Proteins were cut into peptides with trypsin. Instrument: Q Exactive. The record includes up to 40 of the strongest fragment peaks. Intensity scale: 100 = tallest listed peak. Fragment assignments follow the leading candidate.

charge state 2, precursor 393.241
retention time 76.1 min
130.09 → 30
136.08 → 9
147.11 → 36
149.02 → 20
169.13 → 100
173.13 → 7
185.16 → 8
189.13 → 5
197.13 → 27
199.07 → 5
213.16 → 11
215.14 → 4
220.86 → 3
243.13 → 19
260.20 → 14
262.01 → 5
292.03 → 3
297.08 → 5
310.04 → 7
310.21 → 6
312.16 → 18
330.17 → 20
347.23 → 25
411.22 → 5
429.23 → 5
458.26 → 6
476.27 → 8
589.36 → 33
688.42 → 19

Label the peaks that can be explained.
169.13 is a2, 147.11 is y1, 589.36 is y5, 130.09 is y1-17, 197.13 is b2, 347.23 is y3, 330.17 is internal LES, 688.42 is y6, 243.13 is internal LE, 312.16 is internal LES-18, 260.20 is y2, 213.16 is internal VL, 185.16 is internal VL-28, 476.27 is y4, 310.21 is b3, 458.26 is y4-18, 429.23 is internal VLES, 215.14 is internal LE-28

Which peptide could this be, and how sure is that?
1. PVLESLK, 0.99

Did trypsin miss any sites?
None were missed.

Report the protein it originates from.
Apolipoprotein A-I (APOA1, P15497, Bos taurus), residues 242 to 248 (not unique: other genes encoding it, 1).

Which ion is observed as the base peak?
Ion a2 is the peak at m/z 169.13: the first 2 residues (PV), charge 1+, minus CO.